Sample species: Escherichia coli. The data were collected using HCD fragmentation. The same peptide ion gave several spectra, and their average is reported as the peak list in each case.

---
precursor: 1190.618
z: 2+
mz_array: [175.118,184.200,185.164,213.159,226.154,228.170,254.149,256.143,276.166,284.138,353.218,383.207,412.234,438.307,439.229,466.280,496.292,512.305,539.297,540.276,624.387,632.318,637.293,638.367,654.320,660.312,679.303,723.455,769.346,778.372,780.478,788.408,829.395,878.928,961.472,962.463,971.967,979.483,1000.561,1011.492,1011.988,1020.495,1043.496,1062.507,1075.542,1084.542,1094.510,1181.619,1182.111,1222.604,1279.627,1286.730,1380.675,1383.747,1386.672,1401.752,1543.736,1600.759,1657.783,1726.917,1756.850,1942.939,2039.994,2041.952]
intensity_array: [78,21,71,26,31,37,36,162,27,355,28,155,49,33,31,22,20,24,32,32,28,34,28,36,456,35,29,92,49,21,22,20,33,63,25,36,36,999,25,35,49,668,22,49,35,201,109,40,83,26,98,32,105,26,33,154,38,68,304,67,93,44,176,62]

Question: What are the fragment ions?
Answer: y1 at 175.118; y2 at 276.166; y3 at 439.229; y4 at 540.276; y5 at 654.320; y6 at 769.346; y8 at 979.483; y9 at 1094.510; y10 at 1222.604; y11 at 1279.627; y12 at 1380.675; y13 at 1543.736; y14 at 1600.759; y15 at 1657.783; y15^2 at 829.395; y16 at 1756.850; y16^2 at 878.928; y17 at 1942.939; y17^2 at 971.967; y18 at 2039.994; y18^2 at 1020.495; y19^2 at 1084.542; b2 at 213.159; b4 at 438.307; b5 at 624.387; b6 at 723.455; b7 at 780.478; b9 at 1000.561; b12 at 1286.730; b13 at 1401.752; b16 at 1726.917; y5-NH3 at 637.293; y8-H2O at 961.472; y8-NH3 at 962.463; y18-H2O^2 at 1011.492; y18-NH3^2 at 1011.988; y19-H2O^2 at 1075.542; b13-H2O at 1383.747; a2 at 185.164; precursor-H2O^2 at 1181.619; precursor-NH3^2 at 1182.111; int. KP at 226.154; int. VK at 228.170; int. PW-CO at 256.143; int. PW at 284.138; int. PWV at 383.207; int. KPW at 412.234; int. PWVGGY at 660.312

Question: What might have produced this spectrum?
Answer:
1. LVKPWVGGYTGKDPLDNTYTR [0.99]

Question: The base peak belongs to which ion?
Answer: Identity of m/z 979.483: y8 - the last 8 residues (PLDNTYTR), charge 1+.

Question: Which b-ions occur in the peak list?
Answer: b2, b4, b5, b6, b7, b9, b12, b13 and b16.

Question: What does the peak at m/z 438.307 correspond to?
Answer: Assignment for m/z 438.307: b4, i.e. the first 4 residues (LVKP), charge 1+.

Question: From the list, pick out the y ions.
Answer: y1, y2, y3, y4, y5, y6, y8, y9, y10, y11, y12, y13, y14, y15, y16, y17, y18 and y19.